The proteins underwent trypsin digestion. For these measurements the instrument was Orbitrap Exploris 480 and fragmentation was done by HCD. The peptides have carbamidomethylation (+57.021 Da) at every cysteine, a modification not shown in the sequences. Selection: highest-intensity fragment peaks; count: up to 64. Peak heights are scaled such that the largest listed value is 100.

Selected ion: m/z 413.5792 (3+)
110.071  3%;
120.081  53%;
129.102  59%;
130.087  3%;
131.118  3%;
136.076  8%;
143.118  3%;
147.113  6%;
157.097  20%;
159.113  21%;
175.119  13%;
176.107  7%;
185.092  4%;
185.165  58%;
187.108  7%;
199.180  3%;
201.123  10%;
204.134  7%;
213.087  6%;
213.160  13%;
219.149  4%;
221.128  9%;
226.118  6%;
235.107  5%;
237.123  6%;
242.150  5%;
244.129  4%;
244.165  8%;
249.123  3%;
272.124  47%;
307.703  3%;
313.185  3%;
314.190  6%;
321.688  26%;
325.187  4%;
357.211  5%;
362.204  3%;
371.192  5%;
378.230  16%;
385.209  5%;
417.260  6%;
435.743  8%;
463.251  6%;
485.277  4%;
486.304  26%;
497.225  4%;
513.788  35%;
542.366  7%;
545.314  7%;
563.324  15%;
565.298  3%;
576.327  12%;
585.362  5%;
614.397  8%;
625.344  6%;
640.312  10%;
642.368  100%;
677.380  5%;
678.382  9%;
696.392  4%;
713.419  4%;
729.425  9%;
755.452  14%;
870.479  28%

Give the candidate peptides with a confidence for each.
{"IVGVDLPQNKR": "very strong, 99%"}

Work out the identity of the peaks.
129.10 -> internal-VG-CO, 157.10 -> internal-VG, 175.12 -> y1, 185.17 -> a2, 213.16 -> b2, 226.12 -> internal-PQ, 272.12 -> internal-GVD, 321.69 -> y5 2+, 371.19 -> internal-VGVD, 378.23 -> y6 2+, 385.21 -> internal-GVDL, 417.26 -> y3, 435.74 -> y7 2+, 485.28 -> y8 2+, 513.79 -> y9 2+, 545.31 -> y4, 563.32 -> y10 2+, 625.34 -> y5-NH3, 642.37 -> y5, 755.45 -> y6, 870.48 -> y7

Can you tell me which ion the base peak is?
That's y5 at m/z 642.368, in other words the last 5 residues (PQNKR), charge 1+.

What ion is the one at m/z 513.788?
mz=513.788; ion=y9 2+; description=the last 9 residues (GVDLPQNKR), charge 2+

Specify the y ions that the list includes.
y1, y3, y4, y5, y6, y7, y8, y9 and y10.